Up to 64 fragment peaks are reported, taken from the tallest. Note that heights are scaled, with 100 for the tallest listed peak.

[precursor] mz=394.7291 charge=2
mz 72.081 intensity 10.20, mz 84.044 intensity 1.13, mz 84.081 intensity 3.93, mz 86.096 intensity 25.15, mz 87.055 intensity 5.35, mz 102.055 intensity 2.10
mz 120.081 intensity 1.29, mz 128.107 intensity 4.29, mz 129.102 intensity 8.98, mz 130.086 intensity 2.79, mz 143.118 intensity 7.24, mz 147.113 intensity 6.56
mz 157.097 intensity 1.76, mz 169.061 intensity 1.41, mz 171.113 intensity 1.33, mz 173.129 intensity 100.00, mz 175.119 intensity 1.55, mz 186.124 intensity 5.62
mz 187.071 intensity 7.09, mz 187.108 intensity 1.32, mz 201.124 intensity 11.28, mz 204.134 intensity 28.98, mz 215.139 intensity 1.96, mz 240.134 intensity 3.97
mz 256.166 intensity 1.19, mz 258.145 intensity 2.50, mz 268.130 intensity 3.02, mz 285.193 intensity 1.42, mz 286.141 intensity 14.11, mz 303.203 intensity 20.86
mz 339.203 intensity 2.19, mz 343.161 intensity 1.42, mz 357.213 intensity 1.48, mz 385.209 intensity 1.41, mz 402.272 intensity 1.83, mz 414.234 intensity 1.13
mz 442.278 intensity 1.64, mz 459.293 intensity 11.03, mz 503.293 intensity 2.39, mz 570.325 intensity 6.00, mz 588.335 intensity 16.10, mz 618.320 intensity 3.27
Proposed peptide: SLEGVVGK
Estimated probability: 0.99
Mass error: -0.4 ppm
Intensity explained: 87%
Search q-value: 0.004
Precursor neutral mass: 787.444 Da
Specificity: one end was not made by the enzyme
Marked peaks:
mz 72.081 intensity 10.20 (immonium V), mz 84.044 intensity 1.13 (immonium E-H2O), mz 84.081 intensity 3.93 (immonium K-NH3), mz 86.096 intensity 25.15 (immonium L/I), mz 87.055 intensity 5.35 (n/a), mz 102.055 intensity 2.10 (immonium E)
mz 120.081 intensity 1.29 (n/a), mz 128.107 intensity 4.29 (n/a), mz 129.102 intensity 8.98 (y1-H2O), mz 130.086 intensity 2.79 (y1-NH3), mz 143.118 intensity 7.24 (n/a), mz 147.113 intensity 6.56 (y1)
mz 157.097 intensity 1.76 (int(GV)), mz 169.061 intensity 1.41 (int(EG-H2O)), mz 171.113 intensity 1.33 (n/a), mz 173.129 intensity 100.00 (a2), mz 175.119 intensity 1.55 (n/a), mz 186.124 intensity 5.62 (y2-H2O)
mz 187.071 intensity 7.09 (int(EG)), mz 187.108 intensity 1.32 (y2-NH3), mz 201.124 intensity 11.28 (b2), mz 204.134 intensity 28.98 (y2), mz 215.139 intensity 1.96 (n/a), mz 240.134 intensity 3.97 (n/a)
mz 256.166 intensity 1.19 (int(GVV)), mz 258.145 intensity 2.50 (n/a), mz 268.130 intensity 3.02 (int(EGV-H2O)), mz 285.193 intensity 1.42 (y3-H2O), mz 286.141 intensity 14.11 (int(EGV)), mz 303.203 intensity 20.86 (y3)
mz 339.203 intensity 2.19 (n/a), mz 343.161 intensity 1.42 (n/a), mz 357.213 intensity 1.48 (n/a), mz 385.209 intensity 1.41 (int(EGVV)), mz 402.272 intensity 1.83 (y4), mz 414.234 intensity 1.13 (n/a)
mz 442.278 intensity 1.64 (n/a), mz 459.293 intensity 11.03 (y5), mz 503.293 intensity 2.39 (n/a), mz 570.325 intensity 6.00 (y6-H2O), mz 588.335 intensity 16.10 (y6), mz 618.320 intensity 3.27 (n/a)

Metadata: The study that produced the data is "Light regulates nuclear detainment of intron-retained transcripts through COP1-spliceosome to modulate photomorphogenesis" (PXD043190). Origin (species): Arabidopsis thaliana. Recorded for this sample: genotype: DCS1 overexpression (YFP tag); treatment: immunoprecipitation bait DCS1 (YFP tag). Proteins were subjected to digestion with trypsin. These are HCD spectra acquired on Orbitrap Fusion.